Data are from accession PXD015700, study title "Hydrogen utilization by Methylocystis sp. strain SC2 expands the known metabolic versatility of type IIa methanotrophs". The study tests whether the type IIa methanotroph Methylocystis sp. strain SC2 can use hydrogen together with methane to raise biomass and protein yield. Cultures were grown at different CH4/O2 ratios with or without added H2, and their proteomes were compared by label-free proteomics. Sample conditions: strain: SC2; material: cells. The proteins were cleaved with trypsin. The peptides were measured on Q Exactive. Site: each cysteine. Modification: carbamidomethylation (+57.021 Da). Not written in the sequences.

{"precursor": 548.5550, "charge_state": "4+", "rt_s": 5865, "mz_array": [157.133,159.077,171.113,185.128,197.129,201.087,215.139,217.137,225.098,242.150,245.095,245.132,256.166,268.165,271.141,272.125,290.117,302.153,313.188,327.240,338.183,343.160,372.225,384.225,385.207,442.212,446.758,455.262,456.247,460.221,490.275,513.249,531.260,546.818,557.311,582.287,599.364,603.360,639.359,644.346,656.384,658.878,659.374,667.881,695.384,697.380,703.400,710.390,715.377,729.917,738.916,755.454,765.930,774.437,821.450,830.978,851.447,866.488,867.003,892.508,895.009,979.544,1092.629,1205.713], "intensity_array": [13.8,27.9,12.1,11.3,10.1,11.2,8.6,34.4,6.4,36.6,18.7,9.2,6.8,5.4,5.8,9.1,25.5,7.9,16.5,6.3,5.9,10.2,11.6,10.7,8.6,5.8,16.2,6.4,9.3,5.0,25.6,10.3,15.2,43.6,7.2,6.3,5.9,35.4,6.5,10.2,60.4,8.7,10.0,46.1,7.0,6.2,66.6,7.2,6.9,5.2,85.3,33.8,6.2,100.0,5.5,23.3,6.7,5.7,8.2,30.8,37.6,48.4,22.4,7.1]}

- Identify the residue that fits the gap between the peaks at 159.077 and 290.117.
  The spacing comes out at 131.040. That corresponds to methionine (M), residue mass 131.040.

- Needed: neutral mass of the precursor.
  First m/z − 1.00728, then × 4: 2190.191 Da.

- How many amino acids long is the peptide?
  22 residues long.

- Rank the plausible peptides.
  SAMLGALAAAEIISHVGARPQK
Est. probability: 0.99
Not ruled out: n/a

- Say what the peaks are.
  AL-CO internal 157.133 | b2 159.077 | LG internal 171.113 | AL internal 185.128 | AE internal 201.087 | ML-CO internal 217.137 | SH internal 225.098 | LGA internal 242.150 | ML internal 245.132 | ALA internal 256.166 | AAE internal 272.125 | b3 290.117 | MLG internal 302.153 | GALA internal 313.188 | ISH internal 338.183 | AAAE internal 343.160 | y3 372.225 | AAEI internal 385.207 | b5-H2O 442.212 | y8++ 446.758 | b5 460.221 | y9++ 490.275 | b6-H2O 513.249 | b6 531.260 | y10++ 546.818 | y5 599.364 | y11++ 603.360 | y6-NH3 639.359 | b7 644.346 | y6 656.384 | y12-H2O++ 658.878 | y12-NH3++ 659.374 | y12++ 667.881 | y13++ 703.400 | b8 715.377 | y14-H2O++ 729.917 | y14++ 738.916 | y7 755.454 | y15-NH3++ 765.930 | y15++ 774.437 | y16++ 830.978 | y8 892.508 | y18++ 895.009 | y9 979.544 | y10 1092.629 | y11 1205.713

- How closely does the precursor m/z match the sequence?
  The expected m/z is 548.5559, making the error -1.6 ppm.

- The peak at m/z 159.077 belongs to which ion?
  For m/z 159.077, the assignment is b2: the first 2 residues (SA), charge 1+.

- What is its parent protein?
  Adenosine kinase (F7D13_08790, A0ABX6EHK6, Methylocystis rosea), residues 299 to 320 (shared; other genes: 1).